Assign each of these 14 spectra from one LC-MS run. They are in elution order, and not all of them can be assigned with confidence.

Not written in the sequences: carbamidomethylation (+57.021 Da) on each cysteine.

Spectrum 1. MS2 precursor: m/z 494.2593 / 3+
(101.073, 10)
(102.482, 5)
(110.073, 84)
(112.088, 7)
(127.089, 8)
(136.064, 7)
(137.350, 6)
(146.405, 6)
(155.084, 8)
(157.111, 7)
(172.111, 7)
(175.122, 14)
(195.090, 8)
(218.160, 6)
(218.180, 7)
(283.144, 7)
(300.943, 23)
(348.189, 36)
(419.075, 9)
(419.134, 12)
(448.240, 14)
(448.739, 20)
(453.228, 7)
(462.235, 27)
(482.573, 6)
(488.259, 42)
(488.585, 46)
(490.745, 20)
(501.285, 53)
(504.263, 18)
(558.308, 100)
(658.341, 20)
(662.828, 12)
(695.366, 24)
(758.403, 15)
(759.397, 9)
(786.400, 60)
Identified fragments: 101.073 (Q immonium); 110.073 (H immonium); 112.088 (R-NH3 immonium); 127.089 (int. PG-CO); 155.084 (int. PG); 157.111 (y1-H2O); 175.122 (y1); 195.090 (int. HG); 283.144 (int. PGQ); 348.189 (y6++); 453.228 (b8-H2O++); 462.235 (b8++); 488.259 (parent-H2O+++); 488.585 (parent-NH3+++); 490.745 (b9++); 501.285 (y4); 504.263 (b4); 558.308 (y5); 658.341 (b6); 662.828 (y12++); 695.366 (y6); 758.403 (a7); 786.400 (b7)
Putative IDs: {"RP(ox)YAPGQHGPTQR": "tentative", "RPYAP(ox)GQHGPTQR": "speculative"}

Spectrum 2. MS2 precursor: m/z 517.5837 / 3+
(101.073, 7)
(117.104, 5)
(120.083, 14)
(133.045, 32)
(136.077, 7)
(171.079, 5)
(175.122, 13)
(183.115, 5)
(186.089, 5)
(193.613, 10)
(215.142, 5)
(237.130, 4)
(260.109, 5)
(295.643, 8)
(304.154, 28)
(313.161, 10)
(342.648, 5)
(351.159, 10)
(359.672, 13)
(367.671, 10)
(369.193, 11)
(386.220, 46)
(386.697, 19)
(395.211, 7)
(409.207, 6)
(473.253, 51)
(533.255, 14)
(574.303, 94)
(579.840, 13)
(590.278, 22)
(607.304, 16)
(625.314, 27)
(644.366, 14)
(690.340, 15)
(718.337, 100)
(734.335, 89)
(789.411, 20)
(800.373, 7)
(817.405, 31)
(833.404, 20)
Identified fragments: 101.073 (Q immonium); 120.083 (F immonium); 133.045 (C(cam) immonium); 175.122 (y1); 186.089 (int. GQ); 193.613 (y3++); 237.130 (y4++); 260.109 (int. VC); 295.643 (b5++); 351.159 (b6-NH3++); 359.672 (b6++); 367.671 (y6++); 369.193 (y3-NH3); 386.220 (y3); 409.207 (b7++); 473.253 (y4); 533.255 (b4); 574.303 (y5); 590.278 (b5); 690.340 (a6); 718.337 (b6); 734.335 (y6); 789.411 (a7); 800.373 (b7-NH3); 817.405 (b7); 833.404 (y7)
Putative IDs: {"FRNN(deam)GQVCTSPNR": "fair", "FRN(deam)NGQVCTSPNR": "speculative"}

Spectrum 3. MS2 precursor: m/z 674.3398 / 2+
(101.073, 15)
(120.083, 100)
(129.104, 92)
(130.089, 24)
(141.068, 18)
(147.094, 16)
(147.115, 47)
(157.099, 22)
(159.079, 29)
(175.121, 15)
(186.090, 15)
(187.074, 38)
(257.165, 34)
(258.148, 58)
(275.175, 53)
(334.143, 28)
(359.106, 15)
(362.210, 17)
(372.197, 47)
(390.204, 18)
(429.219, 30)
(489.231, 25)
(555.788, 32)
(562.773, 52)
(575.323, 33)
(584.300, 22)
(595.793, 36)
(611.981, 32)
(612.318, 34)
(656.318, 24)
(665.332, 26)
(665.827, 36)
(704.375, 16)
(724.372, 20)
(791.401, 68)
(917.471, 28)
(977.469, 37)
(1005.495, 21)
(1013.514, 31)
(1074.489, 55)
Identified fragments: no assignments
Putative IDs: no peptide assigned

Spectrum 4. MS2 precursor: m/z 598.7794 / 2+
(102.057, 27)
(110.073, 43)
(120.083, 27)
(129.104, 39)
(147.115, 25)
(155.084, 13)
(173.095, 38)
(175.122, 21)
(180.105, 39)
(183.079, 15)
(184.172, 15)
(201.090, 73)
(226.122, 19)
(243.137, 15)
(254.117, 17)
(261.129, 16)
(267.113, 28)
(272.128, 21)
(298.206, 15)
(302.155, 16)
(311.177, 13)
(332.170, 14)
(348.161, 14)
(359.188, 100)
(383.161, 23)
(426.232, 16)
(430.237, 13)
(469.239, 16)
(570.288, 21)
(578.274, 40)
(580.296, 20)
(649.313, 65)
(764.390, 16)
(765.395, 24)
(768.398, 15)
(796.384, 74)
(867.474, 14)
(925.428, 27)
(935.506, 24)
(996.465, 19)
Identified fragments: 102.057 (a1); 120.083 (F immonium); 173.095 (a2); 175.122 (y1); 183.079 (b2-H2O); 201.090 (b2); 254.117 (b3-H2O); 272.128 (b3); 348.161 (int. AEF); 359.188 (y2-H2O); 383.161 (b4-H2O); 578.274 (y4); 649.313 (y5); 796.384 (y6); 925.428 (y7); 996.465 (y8)
Putative IDs: {"EAAEFASNW(ox)R": "fair"}

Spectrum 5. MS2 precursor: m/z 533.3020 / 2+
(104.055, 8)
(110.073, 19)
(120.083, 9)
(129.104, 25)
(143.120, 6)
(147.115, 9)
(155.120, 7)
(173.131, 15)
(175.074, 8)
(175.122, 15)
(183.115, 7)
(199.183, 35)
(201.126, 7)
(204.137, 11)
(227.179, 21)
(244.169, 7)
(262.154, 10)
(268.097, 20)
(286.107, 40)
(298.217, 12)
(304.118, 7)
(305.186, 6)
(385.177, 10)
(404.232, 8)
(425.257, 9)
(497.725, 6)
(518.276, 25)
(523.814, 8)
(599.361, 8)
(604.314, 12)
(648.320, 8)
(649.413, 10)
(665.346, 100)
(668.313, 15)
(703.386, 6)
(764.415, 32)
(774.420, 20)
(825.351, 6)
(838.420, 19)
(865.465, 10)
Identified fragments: 104.055 (M immonium); 175.122 (y1); 199.183 (a2); 227.179 (b2); 298.217 (b3); 604.314 (y6-CH4SO); 668.313 (y6); 703.386 (y7-CH4SO); 774.420 (y8-CH4SO); 838.420 (y8)
Putative IDs: {"IIAVGTTSM(ox)R at M+1": "fair"}

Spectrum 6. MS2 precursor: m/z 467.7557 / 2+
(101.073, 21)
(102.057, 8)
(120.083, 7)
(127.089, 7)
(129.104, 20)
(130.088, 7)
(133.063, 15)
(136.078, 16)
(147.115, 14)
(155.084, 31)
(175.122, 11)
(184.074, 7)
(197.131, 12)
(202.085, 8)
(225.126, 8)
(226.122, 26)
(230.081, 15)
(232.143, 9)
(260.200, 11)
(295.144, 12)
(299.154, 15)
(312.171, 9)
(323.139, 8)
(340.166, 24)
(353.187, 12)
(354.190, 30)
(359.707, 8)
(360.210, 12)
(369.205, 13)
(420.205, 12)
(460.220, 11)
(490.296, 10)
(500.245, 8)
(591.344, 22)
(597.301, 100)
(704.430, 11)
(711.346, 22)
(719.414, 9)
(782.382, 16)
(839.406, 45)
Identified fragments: 102.057 (E immonium); 129.104 (y1-H2O); 130.088 (y1-NH3); 147.115 (y1); 202.085 (a2); 230.081 (b2); 260.200 (y2); 490.296 (y4); 591.344 (y5); 704.430 (y6)
Putative IDs: {"NDLTTEIK at M+1": "good"}

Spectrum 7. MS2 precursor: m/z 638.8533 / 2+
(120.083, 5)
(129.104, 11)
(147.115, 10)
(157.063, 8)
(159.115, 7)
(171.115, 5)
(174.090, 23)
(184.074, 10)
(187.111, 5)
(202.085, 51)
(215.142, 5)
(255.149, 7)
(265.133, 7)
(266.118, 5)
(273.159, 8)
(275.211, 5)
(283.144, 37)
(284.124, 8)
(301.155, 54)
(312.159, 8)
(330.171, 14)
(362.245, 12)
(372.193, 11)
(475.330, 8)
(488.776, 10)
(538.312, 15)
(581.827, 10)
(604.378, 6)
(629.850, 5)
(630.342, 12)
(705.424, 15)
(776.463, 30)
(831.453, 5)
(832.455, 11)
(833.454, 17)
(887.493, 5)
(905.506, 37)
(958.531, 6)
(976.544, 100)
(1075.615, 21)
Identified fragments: 129.104 (y1-H2O); 147.115 (y1); 159.115 (int. SV-CO); 171.115 (int. VA); 174.090 (a2); 184.074 (b2-H2O); 187.111 (int. SV); 202.085 (b2); 273.159 (a3); 275.211 (y2); 283.144 (b3-H2O); 301.155 (b3); 312.159 (int. ELS-H2O); 330.171 (int. ELS); 362.245 (y3); 372.193 (b4); 475.330 (y4); 488.776 (y9++); 538.312 (y10++); 581.827 (y11++); 604.378 (y5); 629.850 (parent-H2O++); 630.342 (parent-NH3++); 705.424 (y6); 776.463 (y7); 887.493 (y8-H2O); 905.506 (y8); 958.531 (y9-H2O); 976.544 (y9); 1075.615 (y10)
Putative IDs: {"NSVAEATELSKK": "firm"}
Organism: Brochothrix thermosphacta

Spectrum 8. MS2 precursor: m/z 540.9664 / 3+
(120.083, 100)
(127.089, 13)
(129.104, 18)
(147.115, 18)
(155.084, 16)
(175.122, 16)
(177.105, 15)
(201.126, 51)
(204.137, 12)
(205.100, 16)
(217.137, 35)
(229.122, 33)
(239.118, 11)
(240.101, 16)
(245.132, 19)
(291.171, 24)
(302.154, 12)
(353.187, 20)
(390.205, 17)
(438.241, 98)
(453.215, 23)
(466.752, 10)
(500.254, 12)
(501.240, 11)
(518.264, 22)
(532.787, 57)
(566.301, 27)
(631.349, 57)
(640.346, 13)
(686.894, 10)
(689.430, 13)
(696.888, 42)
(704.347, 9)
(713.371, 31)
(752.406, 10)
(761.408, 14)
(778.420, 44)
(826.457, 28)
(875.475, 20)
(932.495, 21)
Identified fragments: 129.104 (y1-H2O); 147.115 (y1); 201.126 (a2); 204.137 (y2); 229.122 (b2); 291.171 (y3); 640.346 (y13++); 689.430 (y7); 696.888 (y14++); 752.406 (y15-H2O++); 761.408 (y15++)
Putative IDs: {"VELEN(-nh3)GHAVLATISGK": "speculative"}

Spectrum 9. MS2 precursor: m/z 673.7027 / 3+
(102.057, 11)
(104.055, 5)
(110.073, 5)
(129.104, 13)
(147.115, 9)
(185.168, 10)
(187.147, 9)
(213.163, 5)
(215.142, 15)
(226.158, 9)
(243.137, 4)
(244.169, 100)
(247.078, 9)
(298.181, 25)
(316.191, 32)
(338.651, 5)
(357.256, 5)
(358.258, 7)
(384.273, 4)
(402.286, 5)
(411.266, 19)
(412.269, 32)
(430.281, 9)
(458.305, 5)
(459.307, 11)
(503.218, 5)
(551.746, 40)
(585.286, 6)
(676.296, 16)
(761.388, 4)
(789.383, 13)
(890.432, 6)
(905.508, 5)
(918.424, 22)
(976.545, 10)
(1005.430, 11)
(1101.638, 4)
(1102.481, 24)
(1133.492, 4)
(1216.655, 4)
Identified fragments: 147.115 (y1); 458.305 (y4-NH3); 905.508 (y8); 976.545 (y9)
Putative IDs: {"AN(deam)KTDLVNSVAEATELSKK": "speculative", "ANKTDLVN(deam)SVAEATELSKK": "speculative"}

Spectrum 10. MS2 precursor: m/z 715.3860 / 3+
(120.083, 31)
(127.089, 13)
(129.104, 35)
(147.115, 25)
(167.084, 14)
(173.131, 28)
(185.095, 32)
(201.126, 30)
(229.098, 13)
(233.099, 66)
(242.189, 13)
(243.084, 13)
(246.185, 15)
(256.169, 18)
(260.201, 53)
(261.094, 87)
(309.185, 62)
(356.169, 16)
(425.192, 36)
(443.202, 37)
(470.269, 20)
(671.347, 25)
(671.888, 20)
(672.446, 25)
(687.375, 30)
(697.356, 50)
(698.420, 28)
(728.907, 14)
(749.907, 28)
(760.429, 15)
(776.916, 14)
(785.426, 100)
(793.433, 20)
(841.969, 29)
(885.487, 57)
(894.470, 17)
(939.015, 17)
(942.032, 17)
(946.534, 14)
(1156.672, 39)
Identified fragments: 129.104 (y1-H2O); 147.115 (y1); 173.131 (int. IS-CO); 201.126 (int. IS); 229.098 (int. NN); 233.099 (a2); 242.189 (y2-H2O); 243.084 (b2-H2O); 260.201 (y2); 261.094 (b2); 356.169 (b3-H2O); 443.202 (b4-H2O); 749.907 (y13++); 760.429 (y6); 776.916 (y14-NH3++); 785.426 (y14++); 841.969 (y15++); 885.487 (y16++); 942.032 (y17++); 946.534 (y8); 1156.672 (y10)
Putative IDs: {"EMISIANNNPLSVKQEDLK at M+1": "firm"}
Organism: Brochothrix thermosphacta

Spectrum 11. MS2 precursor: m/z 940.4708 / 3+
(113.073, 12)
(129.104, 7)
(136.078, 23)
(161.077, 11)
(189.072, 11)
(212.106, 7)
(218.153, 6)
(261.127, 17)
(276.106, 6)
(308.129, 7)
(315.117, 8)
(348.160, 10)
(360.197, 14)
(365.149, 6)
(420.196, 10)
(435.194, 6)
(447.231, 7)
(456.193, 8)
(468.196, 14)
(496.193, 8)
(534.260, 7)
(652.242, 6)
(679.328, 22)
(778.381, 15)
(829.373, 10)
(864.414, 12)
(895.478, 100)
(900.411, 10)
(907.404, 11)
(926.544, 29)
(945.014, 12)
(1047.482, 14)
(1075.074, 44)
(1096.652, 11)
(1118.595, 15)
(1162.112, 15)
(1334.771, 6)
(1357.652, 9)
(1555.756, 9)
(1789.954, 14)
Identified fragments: 129.104 (y1-H2O); 136.078 (Y immonium); 161.077 (a2); 189.072 (b2); 218.153 (y2); 261.127 (int. PY); 276.106 (b3); 308.129 (int. SGY); 315.117 (b4-H2O); 348.160 (int. SPY); 360.197 (int. PYV); 435.194 (int. YSSP); 447.231 (int. SPYV); 456.193 (int. PGWD); 468.196 (a5); 496.193 (b5); 895.478 (y16++); 926.544 (y8); 945.014 (y17++); 1075.074 (y19++); 1096.652 (y10); 1118.595 (y20++); 1162.112 (y21++); 1334.771 (y12); 1789.954 (y16)
Putative IDs: {"GMSGYSSPYVPGWDTHGLPIEQQLAK at M+1": "good"}
Organism: Brochothrix thermosphacta

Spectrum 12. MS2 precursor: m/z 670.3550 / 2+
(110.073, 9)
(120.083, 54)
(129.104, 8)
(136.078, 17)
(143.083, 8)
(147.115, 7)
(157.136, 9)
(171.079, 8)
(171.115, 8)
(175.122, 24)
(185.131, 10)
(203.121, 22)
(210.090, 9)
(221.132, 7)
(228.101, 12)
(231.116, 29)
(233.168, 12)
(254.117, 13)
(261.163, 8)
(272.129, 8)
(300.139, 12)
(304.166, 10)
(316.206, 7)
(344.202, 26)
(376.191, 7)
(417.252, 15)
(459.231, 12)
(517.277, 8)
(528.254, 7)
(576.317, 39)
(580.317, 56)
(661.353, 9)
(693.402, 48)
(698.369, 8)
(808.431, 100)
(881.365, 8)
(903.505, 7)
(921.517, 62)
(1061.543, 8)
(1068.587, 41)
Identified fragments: 120.083 (F immonium); 136.078 (Y immonium); 171.079 (b2-H2O); 175.122 (y1); 203.121 (int. T(-h2o)F-CO); 231.116 (int. T(-h2o)F); 233.168 (int. FL-CO); 254.117 (b3-H2O); 261.163 (int. FL); 272.129 (b3); 304.166 (y2); 344.202 (int. T(-h2o)FL); 376.191 (int. FLD); 417.252 (y3); 459.231 (int. T(-h2o)FLD); 576.317 (y9++); 580.317 (y4); 661.353 (parent-H2O++); 693.402 (y5); 808.431 (y6); 903.505 (y7-H2O); 921.517 (y7); 1068.587 (y8)
Putative IDs: {"TST(-h2o)FLDIYIER": "tentative", "T(-h2o)STFLDIYIER": "speculative", "TS(-h2o)TFLDIYIER": "speculative"}

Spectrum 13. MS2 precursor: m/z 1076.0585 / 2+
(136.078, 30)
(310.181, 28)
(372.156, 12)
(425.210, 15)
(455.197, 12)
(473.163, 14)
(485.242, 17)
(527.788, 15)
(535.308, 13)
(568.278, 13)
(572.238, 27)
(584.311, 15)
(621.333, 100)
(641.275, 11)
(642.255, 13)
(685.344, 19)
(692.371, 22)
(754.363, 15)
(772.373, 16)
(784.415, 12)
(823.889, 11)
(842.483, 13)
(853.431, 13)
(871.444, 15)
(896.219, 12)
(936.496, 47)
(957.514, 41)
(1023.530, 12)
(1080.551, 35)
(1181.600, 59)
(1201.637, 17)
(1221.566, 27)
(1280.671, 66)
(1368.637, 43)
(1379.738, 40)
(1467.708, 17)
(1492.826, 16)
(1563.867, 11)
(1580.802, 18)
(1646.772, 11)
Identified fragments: 136.078 (Y immonium); 310.181 (y2); 372.156 (int. N(deam)GQA); 425.210 (y3); 621.333 (y5); 641.275 (b6-H2O); 642.255 (b6-NH3); 692.371 (y6); 754.363 (b7-H2O); 772.373 (b7); 853.431 (b8-H2O); 871.444 (b8); 936.496 (y8); 1023.530 (y9); 1080.551 (y10); 1181.600 (y11); 1280.671 (y12); 1379.738 (y13); 1492.826 (y14); 1563.867 (y15)
Putative IDs: {"WTN(deam)GQALVVTGSPFAPVDYK": "good"}

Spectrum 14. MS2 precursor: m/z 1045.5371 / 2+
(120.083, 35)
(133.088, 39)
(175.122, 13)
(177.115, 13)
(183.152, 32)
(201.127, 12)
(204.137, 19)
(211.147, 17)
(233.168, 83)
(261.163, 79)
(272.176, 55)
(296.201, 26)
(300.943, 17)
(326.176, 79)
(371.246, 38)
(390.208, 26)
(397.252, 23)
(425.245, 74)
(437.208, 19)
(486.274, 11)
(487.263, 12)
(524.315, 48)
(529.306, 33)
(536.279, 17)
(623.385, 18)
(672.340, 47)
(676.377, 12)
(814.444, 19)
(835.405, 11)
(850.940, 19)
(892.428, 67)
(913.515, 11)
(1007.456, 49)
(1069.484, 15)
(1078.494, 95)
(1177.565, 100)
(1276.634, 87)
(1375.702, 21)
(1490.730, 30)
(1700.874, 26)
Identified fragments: no assignments
Putative IDs: not identified

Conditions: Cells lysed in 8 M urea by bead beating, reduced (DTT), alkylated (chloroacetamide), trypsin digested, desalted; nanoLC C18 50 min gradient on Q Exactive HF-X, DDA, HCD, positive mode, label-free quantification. Conditions of this sample: material: bacterial cells; medium: meat simulation medium; time: exponential growth phase. The protein sample was treated with trypsin for digestion. Tandem mass spectra were obtained on Q Exactive HF-X by means of HCD fragmentation.